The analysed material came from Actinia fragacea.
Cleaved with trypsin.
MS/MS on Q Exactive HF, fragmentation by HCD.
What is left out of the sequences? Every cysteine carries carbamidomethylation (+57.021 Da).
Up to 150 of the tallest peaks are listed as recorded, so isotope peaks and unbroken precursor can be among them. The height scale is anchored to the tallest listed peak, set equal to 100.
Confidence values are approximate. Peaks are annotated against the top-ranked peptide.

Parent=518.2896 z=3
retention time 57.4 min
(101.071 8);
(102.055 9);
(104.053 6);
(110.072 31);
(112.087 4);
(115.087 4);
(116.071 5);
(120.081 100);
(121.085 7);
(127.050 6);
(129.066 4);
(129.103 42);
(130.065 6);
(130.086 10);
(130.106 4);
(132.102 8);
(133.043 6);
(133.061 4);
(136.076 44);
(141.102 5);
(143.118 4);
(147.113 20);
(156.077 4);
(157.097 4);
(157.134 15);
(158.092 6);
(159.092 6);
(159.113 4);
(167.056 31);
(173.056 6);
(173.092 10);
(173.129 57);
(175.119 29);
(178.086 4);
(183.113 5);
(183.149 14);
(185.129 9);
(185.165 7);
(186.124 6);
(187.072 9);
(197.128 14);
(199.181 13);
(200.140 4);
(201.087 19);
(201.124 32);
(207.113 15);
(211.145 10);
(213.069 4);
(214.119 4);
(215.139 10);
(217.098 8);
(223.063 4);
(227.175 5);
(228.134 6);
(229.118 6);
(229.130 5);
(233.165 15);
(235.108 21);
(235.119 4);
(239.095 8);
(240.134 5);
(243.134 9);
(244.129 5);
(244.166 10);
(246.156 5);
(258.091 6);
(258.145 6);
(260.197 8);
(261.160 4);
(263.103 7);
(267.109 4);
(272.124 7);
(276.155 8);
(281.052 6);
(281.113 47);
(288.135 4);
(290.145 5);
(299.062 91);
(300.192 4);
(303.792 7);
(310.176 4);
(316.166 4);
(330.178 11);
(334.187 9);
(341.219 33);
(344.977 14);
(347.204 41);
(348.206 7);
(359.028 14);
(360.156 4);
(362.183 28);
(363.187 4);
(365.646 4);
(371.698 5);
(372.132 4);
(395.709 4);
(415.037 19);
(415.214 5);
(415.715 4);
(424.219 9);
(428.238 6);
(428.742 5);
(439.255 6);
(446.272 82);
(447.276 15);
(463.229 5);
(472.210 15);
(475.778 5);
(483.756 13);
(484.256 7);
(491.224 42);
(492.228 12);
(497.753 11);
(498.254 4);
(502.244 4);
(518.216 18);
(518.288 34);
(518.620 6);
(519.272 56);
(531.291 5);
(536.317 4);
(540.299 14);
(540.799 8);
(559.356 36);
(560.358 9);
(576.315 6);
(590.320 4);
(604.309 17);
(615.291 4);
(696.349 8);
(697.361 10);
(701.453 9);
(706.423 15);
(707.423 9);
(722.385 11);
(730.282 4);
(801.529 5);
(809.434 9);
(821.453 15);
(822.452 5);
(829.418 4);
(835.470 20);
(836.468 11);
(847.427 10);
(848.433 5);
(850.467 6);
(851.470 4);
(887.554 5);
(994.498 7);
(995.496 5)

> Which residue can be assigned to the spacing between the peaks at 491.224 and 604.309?
Taking the difference yields 113.085, in agreement with leucine or isoleucine (L/I), residue mass 113.084.

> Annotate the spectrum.
101.071: immonium Q; 102.055: immonium E; 110.072: immonium H; 112.087: immonium R-NH3; 120.081: immonium F; 121.085: immonium F 13C; 158.092: y1-NH3; 175.119: y1; 197.128: a2; 207.113: b2-H2O; 229.130: y2-NH3; 246.156: y2; 330.178: y3-NH3; 334.187: a3; 347.204: y3; 348.206: y3 13C; 362.183: b3; 363.187: b3 13C; 415.214: b7-H2O^2; 415.715: b7-H2O^2 13C; 424.219: b7^2; 446.272: y4; 447.276: y4 13C; 463.229: a4; 491.224: b4; 492.228: b4 13C; 497.753: b8^2; 498.254: b8^2 13C; 518.288: parent^3; 518.620: parent^3 13C; 559.356: y5; 560.358: y5 13C; 576.315: a5; 604.309: b5; 706.423: y6; 707.423: y6 13C; 821.453: y7; 822.452: y7 13C; 829.418: b7-H2O; 847.427: b7; 848.433: b7 13C; 994.498: b8; 995.496: b8 13C

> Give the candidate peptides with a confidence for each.
[-17.0265]-QIHEIKDFLVTAR
Posterior probability: 99%

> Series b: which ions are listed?
b3, b4, b5, b7 and b8.

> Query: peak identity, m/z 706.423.
The peak at m/z 706.423 is assigned to y6, which represents the last 6 residues (FLVTAR), charge 1+.

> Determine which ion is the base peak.
It is immonium F at m/z 120.081: the immonium ion of phenylalanine.